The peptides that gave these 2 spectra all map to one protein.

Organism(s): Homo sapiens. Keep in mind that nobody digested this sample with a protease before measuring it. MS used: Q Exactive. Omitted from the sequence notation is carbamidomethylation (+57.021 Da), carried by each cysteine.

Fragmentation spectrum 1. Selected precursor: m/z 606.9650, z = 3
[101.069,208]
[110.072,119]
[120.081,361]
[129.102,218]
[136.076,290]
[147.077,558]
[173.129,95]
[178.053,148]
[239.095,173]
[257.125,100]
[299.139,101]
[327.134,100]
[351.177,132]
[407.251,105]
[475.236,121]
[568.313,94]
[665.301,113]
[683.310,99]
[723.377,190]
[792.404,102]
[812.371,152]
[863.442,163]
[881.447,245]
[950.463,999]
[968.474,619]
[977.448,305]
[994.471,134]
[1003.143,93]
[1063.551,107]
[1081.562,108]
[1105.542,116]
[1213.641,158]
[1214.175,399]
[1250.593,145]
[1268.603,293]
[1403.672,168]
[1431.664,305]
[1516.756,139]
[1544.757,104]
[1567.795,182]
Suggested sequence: NVHSGSTFFKYYLQGA
Confidence: very strong, 99%
Marked peaks: 101.069 (Q immonium), 110.072 (H immonium), 120.081 (F immonium), 136.076 (Y immonium), 147.077 (y2+), 257.125 (y3-H2O+), 351.177 (b3+), 568.313 (int. KYYL), 665.301 (b7-H2O+), 683.310 (b7+), 812.371 (b8-H2O+), 977.448 (b9+), 1105.542 (b10+), 1250.593 (b11-H2O+), 1268.603 (b11+), 1403.672 (a12+), 1431.664 (b12+), 1516.756 (a13+), 1544.757 (b13+)

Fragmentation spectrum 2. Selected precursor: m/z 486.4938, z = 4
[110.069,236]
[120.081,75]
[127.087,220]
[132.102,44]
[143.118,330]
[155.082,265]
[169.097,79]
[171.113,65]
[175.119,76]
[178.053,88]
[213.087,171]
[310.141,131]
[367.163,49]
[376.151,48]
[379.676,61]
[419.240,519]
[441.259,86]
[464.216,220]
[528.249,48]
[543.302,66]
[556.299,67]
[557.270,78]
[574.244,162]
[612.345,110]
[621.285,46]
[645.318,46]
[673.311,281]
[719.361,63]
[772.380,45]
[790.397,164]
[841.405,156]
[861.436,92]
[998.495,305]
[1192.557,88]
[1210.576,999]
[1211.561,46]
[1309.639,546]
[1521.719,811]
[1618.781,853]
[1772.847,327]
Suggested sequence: GLPGPPDVPDHAAYHPFR
Confidence: very strong, 99%
Marked peaks: 120.081 (F immonium), 127.087 (int. PG-CO), 143.118 (a2+), 155.082 (int. PG), 171.113 (b2+), 175.119 (y1+), 213.087 (int. PD), 310.141 (int. PPD), 367.163 (int. GPPD), 419.240 (y3+), 464.216 (int. PGPPD), 556.299 (y4+), 557.270 (y9++), 621.285 (int. PPDVPD), 719.361 (y5+), 790.397 (y6+), 861.436 (y7+), 998.495 (y8+), 1192.557 (y10-H2O+), 1210.576 (y10+), 1309.639 (y11+), 1521.719 (y13+), 1618.781 (y14+), 1772.847 (y16+)

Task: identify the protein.
Inter-alpha-trypsin inhibitor heavy chain H4 (ITIH4, Q14624).

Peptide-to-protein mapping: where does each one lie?
NVHSGSTFFKYYLQGA (617-632), GLPGPPDVPDHAAYHPFR (671-688).

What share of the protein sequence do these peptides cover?
34 of its 930 residues (4%).